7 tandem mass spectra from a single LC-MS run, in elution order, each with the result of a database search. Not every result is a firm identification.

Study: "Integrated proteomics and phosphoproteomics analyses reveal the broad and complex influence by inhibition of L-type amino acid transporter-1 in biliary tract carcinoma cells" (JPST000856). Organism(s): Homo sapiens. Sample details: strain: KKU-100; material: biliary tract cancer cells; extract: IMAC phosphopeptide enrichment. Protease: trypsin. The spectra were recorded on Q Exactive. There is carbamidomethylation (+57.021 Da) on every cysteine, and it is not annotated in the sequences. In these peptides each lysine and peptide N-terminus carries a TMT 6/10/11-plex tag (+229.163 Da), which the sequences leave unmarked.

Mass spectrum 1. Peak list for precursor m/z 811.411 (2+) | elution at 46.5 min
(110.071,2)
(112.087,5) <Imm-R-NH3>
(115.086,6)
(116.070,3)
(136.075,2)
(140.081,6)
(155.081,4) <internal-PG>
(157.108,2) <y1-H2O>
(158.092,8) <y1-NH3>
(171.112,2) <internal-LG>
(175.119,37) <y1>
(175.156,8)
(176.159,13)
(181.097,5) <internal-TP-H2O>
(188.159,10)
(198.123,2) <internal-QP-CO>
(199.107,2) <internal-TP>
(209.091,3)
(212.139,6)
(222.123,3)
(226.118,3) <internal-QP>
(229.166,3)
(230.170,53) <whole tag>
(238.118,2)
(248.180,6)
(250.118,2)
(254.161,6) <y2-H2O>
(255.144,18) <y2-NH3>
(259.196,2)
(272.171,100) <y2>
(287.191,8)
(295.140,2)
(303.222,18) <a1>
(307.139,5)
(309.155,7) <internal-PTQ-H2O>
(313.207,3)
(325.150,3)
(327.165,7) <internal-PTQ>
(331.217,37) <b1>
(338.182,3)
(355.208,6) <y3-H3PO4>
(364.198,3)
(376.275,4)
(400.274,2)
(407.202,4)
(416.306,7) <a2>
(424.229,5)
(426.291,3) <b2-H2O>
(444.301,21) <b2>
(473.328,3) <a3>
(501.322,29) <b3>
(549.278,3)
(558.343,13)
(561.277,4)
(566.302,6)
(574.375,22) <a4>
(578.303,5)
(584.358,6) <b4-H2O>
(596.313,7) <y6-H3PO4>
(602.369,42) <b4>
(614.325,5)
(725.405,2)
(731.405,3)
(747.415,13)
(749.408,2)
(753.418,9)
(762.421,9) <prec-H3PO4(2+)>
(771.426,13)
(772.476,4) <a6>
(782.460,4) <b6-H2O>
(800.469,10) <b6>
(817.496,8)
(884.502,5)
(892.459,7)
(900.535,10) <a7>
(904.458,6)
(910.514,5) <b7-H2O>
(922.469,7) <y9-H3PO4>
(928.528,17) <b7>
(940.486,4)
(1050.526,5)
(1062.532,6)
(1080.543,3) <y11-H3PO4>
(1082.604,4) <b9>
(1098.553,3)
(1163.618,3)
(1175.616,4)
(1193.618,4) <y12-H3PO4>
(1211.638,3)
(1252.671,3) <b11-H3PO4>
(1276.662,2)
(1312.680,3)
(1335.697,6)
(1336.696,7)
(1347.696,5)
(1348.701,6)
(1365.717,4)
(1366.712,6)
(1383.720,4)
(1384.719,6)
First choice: TLGTPTQPGST[Phospho]PR (very high, 98%)

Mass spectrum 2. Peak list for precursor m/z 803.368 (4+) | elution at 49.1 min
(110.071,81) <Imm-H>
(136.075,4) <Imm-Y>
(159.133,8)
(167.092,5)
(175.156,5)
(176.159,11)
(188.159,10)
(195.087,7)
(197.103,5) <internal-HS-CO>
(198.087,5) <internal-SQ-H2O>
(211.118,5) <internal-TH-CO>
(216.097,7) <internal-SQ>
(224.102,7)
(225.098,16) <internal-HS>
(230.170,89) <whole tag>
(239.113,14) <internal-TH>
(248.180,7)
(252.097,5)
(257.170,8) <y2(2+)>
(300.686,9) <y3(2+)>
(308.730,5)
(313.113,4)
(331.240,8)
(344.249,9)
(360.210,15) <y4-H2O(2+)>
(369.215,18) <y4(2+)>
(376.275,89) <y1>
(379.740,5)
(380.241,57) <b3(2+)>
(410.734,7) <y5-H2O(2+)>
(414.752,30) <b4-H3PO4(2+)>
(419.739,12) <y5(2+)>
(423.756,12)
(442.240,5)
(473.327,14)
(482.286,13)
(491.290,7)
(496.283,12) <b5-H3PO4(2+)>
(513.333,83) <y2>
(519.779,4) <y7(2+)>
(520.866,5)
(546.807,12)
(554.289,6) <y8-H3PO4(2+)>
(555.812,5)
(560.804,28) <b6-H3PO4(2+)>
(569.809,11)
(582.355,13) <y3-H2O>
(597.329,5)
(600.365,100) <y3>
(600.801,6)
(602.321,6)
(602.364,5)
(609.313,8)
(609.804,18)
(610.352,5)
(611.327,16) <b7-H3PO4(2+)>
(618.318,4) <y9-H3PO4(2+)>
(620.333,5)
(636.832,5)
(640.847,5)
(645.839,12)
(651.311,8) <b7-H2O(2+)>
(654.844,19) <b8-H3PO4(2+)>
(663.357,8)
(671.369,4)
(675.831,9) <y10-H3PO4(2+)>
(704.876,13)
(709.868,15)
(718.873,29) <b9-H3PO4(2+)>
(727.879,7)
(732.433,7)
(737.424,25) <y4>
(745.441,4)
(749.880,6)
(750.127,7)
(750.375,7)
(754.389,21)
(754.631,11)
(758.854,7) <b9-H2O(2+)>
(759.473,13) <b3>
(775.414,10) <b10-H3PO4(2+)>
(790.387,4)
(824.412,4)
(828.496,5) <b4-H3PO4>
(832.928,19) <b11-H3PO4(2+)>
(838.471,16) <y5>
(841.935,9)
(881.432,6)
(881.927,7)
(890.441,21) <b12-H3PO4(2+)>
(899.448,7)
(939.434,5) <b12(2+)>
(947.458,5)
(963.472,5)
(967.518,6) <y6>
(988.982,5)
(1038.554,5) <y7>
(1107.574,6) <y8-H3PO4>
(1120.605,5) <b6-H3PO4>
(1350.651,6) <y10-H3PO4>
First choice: GKDS[Phospho]YETSQLDDQS[Phospho]AETHSHK (very high, 98%)

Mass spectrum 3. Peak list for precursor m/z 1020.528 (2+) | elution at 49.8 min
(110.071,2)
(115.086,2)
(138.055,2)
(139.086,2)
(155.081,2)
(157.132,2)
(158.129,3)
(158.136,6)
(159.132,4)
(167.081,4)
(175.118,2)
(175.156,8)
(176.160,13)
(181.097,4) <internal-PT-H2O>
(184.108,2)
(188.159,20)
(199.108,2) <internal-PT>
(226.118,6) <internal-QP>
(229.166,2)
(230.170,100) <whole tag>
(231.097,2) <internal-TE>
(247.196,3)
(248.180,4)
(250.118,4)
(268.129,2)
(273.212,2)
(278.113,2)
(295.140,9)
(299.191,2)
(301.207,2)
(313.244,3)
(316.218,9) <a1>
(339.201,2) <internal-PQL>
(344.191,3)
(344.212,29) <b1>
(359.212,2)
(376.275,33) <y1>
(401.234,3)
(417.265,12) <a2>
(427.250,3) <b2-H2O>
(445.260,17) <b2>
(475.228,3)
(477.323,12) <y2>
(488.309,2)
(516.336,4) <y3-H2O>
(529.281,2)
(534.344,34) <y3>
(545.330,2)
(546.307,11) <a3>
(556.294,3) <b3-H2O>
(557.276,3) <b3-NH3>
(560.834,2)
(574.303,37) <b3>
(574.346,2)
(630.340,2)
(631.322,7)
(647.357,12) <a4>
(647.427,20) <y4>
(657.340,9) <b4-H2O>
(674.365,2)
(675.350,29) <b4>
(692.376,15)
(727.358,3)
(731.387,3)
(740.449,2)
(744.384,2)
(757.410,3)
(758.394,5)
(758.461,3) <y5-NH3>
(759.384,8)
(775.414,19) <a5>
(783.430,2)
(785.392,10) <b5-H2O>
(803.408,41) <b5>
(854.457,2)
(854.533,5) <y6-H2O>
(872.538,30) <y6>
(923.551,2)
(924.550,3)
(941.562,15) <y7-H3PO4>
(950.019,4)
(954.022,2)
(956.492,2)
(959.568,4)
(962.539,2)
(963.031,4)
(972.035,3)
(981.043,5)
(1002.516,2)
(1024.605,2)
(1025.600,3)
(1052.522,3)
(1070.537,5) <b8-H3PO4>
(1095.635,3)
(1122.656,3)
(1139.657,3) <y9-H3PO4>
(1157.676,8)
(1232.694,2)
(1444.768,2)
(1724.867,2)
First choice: NTETQPTS[Phospho]PQLGTK (moderate, 70%) / NTETQPT[Phospho]SPQLGTK (very low, 25%)

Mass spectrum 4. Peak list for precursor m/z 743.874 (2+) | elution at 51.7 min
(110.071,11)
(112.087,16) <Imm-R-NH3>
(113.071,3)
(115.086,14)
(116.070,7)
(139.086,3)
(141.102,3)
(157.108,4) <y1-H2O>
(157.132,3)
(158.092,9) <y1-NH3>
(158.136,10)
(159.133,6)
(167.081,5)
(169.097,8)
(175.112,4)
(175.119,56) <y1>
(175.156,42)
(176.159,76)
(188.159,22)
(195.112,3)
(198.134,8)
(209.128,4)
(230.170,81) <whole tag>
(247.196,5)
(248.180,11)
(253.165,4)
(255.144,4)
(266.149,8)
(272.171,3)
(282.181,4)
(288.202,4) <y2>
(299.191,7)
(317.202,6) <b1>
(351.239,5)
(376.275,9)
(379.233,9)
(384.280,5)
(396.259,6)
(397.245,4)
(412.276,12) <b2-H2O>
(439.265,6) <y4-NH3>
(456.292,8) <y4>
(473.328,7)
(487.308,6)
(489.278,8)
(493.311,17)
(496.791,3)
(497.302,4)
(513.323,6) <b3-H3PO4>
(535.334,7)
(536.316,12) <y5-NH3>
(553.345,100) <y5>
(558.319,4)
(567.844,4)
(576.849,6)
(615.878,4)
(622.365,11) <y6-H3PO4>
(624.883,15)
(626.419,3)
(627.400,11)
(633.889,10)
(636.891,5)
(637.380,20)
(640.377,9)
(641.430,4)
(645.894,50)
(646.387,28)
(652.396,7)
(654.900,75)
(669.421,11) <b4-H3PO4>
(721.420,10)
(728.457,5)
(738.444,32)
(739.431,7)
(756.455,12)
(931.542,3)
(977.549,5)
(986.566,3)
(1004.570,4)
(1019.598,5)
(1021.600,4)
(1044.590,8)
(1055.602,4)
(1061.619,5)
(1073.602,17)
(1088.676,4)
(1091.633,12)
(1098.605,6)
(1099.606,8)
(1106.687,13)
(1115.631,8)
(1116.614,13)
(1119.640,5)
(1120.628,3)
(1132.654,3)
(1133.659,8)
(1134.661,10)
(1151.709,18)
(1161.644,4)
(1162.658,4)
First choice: SLT[Phospho]RS[Phospho]PPAIR (moderate, 75%) / S[Phospho]LTRS[Phospho]PPAIR (very low, 25%)

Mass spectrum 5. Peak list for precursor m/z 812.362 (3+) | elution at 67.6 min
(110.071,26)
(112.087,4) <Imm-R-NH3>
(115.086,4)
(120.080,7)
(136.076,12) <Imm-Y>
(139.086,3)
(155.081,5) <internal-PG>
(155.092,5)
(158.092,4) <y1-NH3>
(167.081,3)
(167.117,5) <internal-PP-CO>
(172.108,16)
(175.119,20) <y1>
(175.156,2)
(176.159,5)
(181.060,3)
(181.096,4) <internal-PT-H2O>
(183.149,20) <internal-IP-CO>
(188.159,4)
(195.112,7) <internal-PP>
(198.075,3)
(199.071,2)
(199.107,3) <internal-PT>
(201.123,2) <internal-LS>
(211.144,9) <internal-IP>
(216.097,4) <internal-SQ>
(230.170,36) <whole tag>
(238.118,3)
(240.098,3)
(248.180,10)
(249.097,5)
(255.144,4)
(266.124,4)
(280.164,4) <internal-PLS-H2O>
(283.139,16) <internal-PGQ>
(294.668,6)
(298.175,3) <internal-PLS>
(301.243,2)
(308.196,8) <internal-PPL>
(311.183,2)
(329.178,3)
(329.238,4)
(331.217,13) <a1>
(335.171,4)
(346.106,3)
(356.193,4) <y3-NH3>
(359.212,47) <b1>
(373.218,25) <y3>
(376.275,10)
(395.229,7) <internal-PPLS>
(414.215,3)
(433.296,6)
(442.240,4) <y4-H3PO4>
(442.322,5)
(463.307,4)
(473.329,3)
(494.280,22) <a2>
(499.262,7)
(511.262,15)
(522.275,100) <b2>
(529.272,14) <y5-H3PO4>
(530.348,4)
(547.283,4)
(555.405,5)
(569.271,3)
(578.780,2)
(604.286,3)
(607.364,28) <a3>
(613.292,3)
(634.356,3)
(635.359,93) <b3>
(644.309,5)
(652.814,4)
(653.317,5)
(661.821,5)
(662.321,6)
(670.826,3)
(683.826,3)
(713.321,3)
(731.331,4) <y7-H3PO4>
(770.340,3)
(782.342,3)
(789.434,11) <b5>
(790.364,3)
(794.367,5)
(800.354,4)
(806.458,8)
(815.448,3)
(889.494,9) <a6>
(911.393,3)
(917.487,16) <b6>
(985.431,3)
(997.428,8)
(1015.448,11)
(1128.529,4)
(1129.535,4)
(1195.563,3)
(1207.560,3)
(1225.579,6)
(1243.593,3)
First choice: EYIPGQPPLSQS[Phospho]SDSS[Phospho]PTR (low, 60%) / EYIPGQPPLS[Phospho]QSSDSS[Phospho]PTR (very low, 25%)

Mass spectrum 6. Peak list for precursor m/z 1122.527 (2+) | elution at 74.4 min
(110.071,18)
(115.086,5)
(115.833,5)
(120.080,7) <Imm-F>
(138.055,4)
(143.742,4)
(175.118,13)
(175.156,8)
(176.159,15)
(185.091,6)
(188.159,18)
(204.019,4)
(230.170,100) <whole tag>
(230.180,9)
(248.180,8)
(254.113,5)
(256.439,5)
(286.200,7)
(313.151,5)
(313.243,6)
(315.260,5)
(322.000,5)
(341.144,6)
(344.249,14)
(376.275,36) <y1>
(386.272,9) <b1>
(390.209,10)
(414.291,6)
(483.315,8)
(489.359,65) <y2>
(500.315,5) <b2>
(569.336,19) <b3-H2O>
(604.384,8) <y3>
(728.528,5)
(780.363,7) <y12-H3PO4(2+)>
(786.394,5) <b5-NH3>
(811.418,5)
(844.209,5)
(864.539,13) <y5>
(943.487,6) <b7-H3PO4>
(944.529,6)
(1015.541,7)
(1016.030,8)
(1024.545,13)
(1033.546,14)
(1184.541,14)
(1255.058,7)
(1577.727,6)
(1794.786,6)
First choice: RNSSEAS[Phospho]S[Phospho]GDFLDLK (low, 40%) / RNS[Phospho]SEASS[Phospho]GDFLDLK (very low, 25%) / RNS[Phospho]SEAS[Phospho]SGDFLDLK (very low, 10%) / RNS[Phospho]S[Phospho]EASSGDFLDLK (very low, 5%)

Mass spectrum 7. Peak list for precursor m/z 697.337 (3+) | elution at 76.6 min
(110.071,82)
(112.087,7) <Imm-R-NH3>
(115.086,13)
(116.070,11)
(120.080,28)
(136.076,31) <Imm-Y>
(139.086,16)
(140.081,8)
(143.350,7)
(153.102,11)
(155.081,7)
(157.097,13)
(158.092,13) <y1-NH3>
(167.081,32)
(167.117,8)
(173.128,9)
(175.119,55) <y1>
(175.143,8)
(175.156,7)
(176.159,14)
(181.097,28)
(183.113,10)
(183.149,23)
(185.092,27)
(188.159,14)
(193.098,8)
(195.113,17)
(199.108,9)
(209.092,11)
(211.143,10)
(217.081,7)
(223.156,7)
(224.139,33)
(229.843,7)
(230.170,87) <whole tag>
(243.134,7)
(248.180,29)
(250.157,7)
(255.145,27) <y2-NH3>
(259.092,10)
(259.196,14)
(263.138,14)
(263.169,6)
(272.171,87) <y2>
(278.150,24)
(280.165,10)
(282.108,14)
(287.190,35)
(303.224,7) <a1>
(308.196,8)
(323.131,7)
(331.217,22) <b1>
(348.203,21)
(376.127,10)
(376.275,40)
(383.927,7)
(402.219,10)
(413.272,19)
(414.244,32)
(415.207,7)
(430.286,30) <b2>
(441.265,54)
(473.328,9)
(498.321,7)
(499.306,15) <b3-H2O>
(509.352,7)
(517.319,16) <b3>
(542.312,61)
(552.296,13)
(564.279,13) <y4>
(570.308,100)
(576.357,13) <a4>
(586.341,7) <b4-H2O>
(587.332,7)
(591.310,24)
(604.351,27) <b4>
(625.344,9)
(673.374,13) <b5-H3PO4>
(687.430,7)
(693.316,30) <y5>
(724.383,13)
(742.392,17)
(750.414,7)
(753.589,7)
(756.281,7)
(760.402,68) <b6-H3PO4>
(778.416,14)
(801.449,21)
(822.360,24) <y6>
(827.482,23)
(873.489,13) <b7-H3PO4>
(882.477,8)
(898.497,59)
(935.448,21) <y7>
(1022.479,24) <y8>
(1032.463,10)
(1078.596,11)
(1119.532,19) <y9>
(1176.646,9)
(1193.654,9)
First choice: TVSSS[Phospho]SLPSLEEYEPR (low, 60%) / TVSSSS[Phospho]LPSLEEYEPR (low, 40%)